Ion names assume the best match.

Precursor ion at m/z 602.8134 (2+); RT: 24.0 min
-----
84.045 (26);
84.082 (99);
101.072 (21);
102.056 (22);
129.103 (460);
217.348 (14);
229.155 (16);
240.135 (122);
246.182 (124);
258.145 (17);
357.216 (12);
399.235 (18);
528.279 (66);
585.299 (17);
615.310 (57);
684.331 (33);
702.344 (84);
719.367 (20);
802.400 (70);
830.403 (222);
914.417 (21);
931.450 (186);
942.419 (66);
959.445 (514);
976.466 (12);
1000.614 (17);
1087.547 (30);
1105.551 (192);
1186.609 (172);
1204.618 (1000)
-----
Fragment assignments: 246.182 = y2; 399.235 = b3; 528.279 = b4; 615.310 = b5; 702.344 = b6; 830.403 = b7; 959.445 = b8; 1087.547 = b9; 229.155 = y2-NH3; 357.216 = y3-H2O; 684.331 = b6-H2O; 942.419 = b8-NH3; 931.450 = a8; 1204.618 = p; 84.045 = immonium E-H2O; 84.082 = immonium K-NH3; 101.072 = immonium Q; 102.056 = immonium E
Putative IDs:
* RELESSQEKV (prob. 99%)
PTMs: none
Calculated monoisotopic mass: 1203.6095 Da
Bond coverage: 7 of 9
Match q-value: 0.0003
Protein match: Neuron navigator 1 (NAV1, Q8NEY1)
Protein positions: 1088-1097
Precursor neutral mass: 1203.612 Da
Residues whose order the peaks leave open: R1-L3

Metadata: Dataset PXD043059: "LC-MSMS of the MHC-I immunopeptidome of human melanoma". Sample: Homo sapiens. Sample conditions: extract: MHC class I immunoprecipitated peptides. No protease step here; the peptides were measured undigested. Spectra were acquired on orbitrap.